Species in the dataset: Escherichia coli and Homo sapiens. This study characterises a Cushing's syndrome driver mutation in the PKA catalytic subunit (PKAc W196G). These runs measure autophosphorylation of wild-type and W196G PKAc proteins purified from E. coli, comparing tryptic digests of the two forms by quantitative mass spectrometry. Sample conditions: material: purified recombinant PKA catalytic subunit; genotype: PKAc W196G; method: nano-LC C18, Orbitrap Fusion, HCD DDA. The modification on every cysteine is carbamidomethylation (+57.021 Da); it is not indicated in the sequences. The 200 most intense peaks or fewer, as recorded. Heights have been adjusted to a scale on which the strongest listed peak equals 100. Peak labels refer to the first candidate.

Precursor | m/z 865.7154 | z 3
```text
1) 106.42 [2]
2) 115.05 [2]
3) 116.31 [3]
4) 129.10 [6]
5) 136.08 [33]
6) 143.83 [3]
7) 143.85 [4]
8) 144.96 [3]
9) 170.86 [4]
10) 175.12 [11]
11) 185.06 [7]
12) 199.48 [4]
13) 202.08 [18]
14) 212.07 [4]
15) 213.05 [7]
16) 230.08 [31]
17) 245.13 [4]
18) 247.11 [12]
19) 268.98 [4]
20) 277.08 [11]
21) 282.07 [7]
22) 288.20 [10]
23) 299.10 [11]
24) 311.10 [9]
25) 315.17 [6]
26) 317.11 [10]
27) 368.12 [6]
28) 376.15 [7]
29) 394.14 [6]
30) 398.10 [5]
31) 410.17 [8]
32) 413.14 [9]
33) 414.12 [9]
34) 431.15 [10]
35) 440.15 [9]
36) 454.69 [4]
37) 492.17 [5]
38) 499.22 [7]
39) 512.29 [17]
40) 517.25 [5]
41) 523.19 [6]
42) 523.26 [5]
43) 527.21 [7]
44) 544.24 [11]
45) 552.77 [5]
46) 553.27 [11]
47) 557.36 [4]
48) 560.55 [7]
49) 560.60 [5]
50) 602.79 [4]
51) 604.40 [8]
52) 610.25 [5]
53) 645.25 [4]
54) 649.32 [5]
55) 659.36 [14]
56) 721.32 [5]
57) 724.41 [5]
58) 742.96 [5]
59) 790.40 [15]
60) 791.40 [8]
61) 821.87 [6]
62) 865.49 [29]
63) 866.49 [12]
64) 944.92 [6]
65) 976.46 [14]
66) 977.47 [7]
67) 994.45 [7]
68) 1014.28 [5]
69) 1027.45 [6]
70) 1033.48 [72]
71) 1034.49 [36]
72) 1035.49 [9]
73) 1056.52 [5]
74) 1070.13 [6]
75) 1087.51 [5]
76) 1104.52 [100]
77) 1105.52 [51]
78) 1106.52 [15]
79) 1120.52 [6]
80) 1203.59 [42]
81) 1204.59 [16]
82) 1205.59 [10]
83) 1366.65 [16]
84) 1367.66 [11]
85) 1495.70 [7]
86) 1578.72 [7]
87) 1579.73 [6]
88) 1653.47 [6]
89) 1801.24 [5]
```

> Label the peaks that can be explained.
y1: 175.12
y2: 288.20
y4: 512.29
y5: 659.36
y6: 790.40
y8: 976.46
y9: 1033.48
y9^2+: 517.25
y10: 1104.52
y10^2+: 552.77
y11: 1203.59
y12: 1366.65
y13: 1495.70
y14^2+: 821.87
y16^2+: 944.92
b2: 230.08
b3: 317.11
b4: 431.15
b5: 544.24
y14-64: 1578.72
b2-18: 212.07
b2-17: 213.05
b3-18: 299.10
b4-18: 413.14
b4-17: 414.12
b5-17: 527.21
a2: 202.08
internal GG: 115.05
internal M[+15.9949]V: 247.11
internal M[+15.9949]E: 277.08
internal YM[+15.9949]: 311.10
internal SNL: 315.17
internal VM[+15.9949]E: 376.15
internal M[+15.9949]VM[+15.9949]: 394.14
internal YM[+15.9949]V: 410.17
internal M[+15.9949]EY: 440.15
internal M[+15.9949]VM[+15.9949]E: 523.19
internal LYM[+15.9949]V: 523.26
immonium Y: 136.08
y6 M+1: 791.40
y8 M+1: 977.47
y9 M+1: 1034.49
y9 M+2: 1035.49
y10 M+1: 1105.52
y10 M+2: 1106.52
y11 M+1: 1204.59
y11 M+2: 1205.59
y12 M+1: 1367.66
y14-64 M+1: 1579.73

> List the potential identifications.
DNSNLYM[+15.9949]VM[+15.9949]EYVAGGEMFSHLR
Probability correct: 99%
Close rivals: none

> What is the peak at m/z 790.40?
What appears at m/z 790.40 is y6, namely the last 6 residues (MFSHLR), charge 1+.